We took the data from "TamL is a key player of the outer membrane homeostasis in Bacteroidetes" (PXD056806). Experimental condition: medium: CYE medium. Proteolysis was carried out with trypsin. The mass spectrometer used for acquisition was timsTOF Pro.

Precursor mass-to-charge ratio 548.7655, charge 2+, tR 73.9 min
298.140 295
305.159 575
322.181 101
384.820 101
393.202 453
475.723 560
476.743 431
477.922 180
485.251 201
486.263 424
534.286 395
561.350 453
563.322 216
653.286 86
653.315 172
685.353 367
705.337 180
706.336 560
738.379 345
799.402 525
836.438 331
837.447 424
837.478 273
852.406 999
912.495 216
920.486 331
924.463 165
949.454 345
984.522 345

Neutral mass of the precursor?
1095.516 Da; that is (m/z − 1.00728) times 2.

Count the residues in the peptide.
8 amino acid residues.

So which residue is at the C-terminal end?
Arginine, R.

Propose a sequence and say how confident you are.
FPFGYYFR
Confidence in the match: 99%

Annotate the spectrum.
ion	m/z
y3	485.251
y5	705.337
y6	852.406
y7	949.454
y2-17	305.159

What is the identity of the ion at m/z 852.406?
The peak at m/z 852.406 is assigned to y6, which represents the last 6 residues (FGYYFR), charge 1+.

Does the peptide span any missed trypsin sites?
The peptide contains none.